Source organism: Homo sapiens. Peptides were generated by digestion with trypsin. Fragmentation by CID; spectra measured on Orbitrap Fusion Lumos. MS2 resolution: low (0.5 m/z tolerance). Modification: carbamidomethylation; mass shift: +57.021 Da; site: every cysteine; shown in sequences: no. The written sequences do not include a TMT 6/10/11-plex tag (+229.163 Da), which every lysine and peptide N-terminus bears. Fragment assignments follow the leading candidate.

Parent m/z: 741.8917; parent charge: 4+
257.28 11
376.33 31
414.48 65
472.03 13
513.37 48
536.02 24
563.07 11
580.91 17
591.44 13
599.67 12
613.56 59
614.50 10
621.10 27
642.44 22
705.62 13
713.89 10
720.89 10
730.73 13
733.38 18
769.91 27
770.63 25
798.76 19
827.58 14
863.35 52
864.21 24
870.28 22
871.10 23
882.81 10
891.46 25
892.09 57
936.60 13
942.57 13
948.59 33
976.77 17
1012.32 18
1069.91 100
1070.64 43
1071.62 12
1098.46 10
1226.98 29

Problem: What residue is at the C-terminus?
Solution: Lysine, i.e. K.

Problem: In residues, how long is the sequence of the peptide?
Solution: Length: 25 residues.

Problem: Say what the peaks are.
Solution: y1 +K 376.33, y2 +H 513.37, y2(2+) 257.28, y3 +E 642.44, y5 +GQ 827.58, y5(2+) 414.48, y6 +D 942.57, y6(2+) 472.03, y8 +GA 1070.64, y8(2+) 536.02, y10(2+) +GL 621.10, y12(2+) +GE 713.89, y15(3+) +PSE 580.91, b9(2+) 563.07, b10(2+) +T 613.56, b12(2+) +PS 705.62, b14(2+) +EG 798.76, b15(2+) +E 863.35, b16(2+) +G 891.46, b18(2+) +LG 976.77, b19(2+) +A 1012.32, b20(2+) +D 1069.91, b21(2+) +G 1098.46, b23(2+) +QE 1226.98, y8 iso1 1071.62

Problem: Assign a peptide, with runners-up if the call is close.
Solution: GIREPVSVGTPSEGEGLGADGQEHK (prob. 0.99)

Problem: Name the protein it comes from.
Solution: SURP and G-patch domain-containing protein 2 (SUGP2, Q8IX01), residues 1036 to 1060.

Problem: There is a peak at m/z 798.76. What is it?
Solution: m/z 798.76 corresponds to b14(2+), i.e. the first 14 residues (GIREPVSVGTPSEG), charge 2+.